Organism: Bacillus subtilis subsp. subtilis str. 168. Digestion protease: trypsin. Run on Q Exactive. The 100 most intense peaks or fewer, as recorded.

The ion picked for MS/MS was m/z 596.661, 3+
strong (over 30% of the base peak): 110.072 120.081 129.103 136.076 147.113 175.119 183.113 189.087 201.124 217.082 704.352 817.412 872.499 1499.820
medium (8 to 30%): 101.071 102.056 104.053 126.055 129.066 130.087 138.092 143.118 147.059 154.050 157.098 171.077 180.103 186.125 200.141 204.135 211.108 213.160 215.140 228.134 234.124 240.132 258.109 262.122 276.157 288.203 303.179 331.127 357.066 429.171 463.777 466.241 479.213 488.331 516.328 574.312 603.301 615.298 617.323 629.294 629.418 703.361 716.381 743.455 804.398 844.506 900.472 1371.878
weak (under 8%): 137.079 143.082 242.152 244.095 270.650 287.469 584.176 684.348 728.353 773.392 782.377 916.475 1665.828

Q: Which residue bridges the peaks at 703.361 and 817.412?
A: The residue matching the gap of 114.051 is asparagine (N), residue mass 114.043.

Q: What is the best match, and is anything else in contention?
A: {"FRLVLNEVNGQEIEK": "very strong"}

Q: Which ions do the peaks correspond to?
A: 147.113 (y1), 276.157 (y2), 703.361 (y6), 817.412 (y7), 916.475 (y8), 516.328 (b4), 629.418 (b5), 743.455 (b6), 872.499 (b7), 129.103 (y1-H2O), 130.087 (y1-NH3), 488.331 (a4), 844.506 (a7), 429.171 (internal-NGQE), 101.071 (imm(Q)), 102.056 (imm(E)), 120.081 (imm(F))

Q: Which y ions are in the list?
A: y1, y2, y6, y7 and y8.